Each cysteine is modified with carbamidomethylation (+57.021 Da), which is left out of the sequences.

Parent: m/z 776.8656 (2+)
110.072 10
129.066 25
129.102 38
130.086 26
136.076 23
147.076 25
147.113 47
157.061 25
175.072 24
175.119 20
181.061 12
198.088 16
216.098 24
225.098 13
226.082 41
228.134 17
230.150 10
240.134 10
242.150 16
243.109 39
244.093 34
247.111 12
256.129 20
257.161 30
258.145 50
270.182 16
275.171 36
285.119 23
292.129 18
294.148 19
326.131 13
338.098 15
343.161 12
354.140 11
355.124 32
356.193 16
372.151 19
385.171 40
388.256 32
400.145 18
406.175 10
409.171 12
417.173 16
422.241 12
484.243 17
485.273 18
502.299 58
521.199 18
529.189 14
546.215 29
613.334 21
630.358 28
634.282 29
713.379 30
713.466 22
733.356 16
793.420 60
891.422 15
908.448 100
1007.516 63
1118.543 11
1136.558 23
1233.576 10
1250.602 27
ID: SSQNEVDYQNLQK (prob. 0.99)
Modified residues: none; Chemical formula: C64H101N19O26; Calculated mass: 1551.7165 Da; Mass error: +0.1 ppm; Matched intensity: 76%; Cleavages seen: 12 of 12; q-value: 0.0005; Order not shown by the fragments: none
Fragment matches: y1-H2O 129.10; y1-NH3 130.09; immonium Y 136.08; a2 147.08; y1 147.11; b2-H2O 157.06; b2 175.07; internal SQ-H2O 198.09; internal SQ 216.10; internal NE-H2O 226.08; internal NL 228.13; internal LQ 242.15; internal QN 243.11; internal NE 244.09; y2-H2O 257.16; y2-NH3 258.15; y2 275.17; b3-H2O 285.12; internal YQ 292.13; internal NEV 343.16; internal QNE-H2O 354.14; internal QNL 356.19; internal QNE 372.15; y3 388.26; b4-NH3 400.15; internal YQN 406.18; b4 417.17; y4-NH3 485.27; y4 502.30; internal DYQN 521.20; b5-NH3 529.19; b5 546.22; y5-NH3 613.33; y5 630.36; y12++ 733.36; y6 793.42; y7-NH3 891.42; y7 908.45; y8 1007.52; y9-H2O 1118.54; y9 1136.56; y10-NH3 1233.58; y10 1250.60

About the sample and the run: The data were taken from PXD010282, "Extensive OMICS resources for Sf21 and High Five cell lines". The study's record names Spodoptera frugiperda and Trichoplusia ni. The sample: strain: Sf21; material: cells; extract: tryptic peptides, high pH reversed-phase prefractionated; method: MaxQuant Andromeda peak list, HCD FTMS. The peptides come from proteins digested with trypsin. Charge deconvolution was applied to those fragments whose charge was readable.